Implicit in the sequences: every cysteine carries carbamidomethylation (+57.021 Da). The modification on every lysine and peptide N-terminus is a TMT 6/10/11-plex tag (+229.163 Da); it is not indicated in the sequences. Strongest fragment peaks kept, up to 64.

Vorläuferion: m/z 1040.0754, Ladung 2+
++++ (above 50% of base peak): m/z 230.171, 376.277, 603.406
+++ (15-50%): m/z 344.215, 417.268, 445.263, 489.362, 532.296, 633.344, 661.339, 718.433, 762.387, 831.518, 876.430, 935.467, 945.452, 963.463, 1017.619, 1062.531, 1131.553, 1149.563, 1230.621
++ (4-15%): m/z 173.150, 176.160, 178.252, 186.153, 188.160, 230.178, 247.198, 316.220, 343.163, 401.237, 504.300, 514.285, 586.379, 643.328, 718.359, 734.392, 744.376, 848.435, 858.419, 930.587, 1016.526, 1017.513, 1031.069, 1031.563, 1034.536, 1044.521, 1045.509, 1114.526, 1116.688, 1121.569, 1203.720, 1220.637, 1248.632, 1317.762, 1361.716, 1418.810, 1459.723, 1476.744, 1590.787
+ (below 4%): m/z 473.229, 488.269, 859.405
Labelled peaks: 376.277 = y1; 489.362 = y2; 603.406 = y3; 718.433 = y4; 831.518 = y5; 930.587 = y6; 1017.619 = y7; 1116.688 = y8; 1203.720 = y9; 1317.762 = y10; 1418.810 = y11; 344.215 = b1; 445.263 = b2; 532.296 = b3; 661.339 = b4; 762.387 = b5; 876.430 = b6; 963.463 = b7; 1062.531 = b8; 1149.563 = b9; 1248.632 = b10; 1361.716 = b11; 1476.744 = b12; 1590.787 = b13; 586.379 = y3-NH3; 514.285 = b3-H2O; 643.328 = b4-H2O; 744.376 = b5-H2O; 858.419 = b6-H2O; 859.405 = b6-NH3; 945.452 = b7-H2O; 1044.521 = b8-H2O; 1045.509 = b8-NH3; 1131.553 = b9-H2O; 1230.621 = b10-H2O; 1459.723 = b12-NH3; 316.220 = a1; 417.268 = a2; 504.300 = a3; 633.344 = a4; 734.392 = a5; 848.435 = a6; 935.467 = a7; 1034.536 = a8; 1121.569 = a9; 1220.637 = a10; 1031.069 = prec-H2O^2; 1031.563 = prec-NH3^2; 343.163 = internal IDN; 230.171 = cleaved tag
Leading candidate: NTSETNSVSVIDNLK (very high)
PTMs: only the fixed ones | Chemical formula: C82[13C]8H153N21[15N]2O32 | Monoisotopic mass: 2078.1261 Da | Mass error: +4.9 ppm | Backbone bonds with an ion: 14 of 14 | Protein: ABC transporter substrate-binding protein (Dhaf_4553, B8FWQ6)

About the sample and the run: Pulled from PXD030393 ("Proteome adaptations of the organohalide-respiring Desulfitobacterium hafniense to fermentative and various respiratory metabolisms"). Derived from Desulfitobacterium hafniense DCB-2. The sample: strain: DCB-2; material: cells; extract: OFF-Gel peptide fraction; fraction: 02. Digest: trypsin. These are HCD spectra acquired on Orbitrap Fusion Lumos.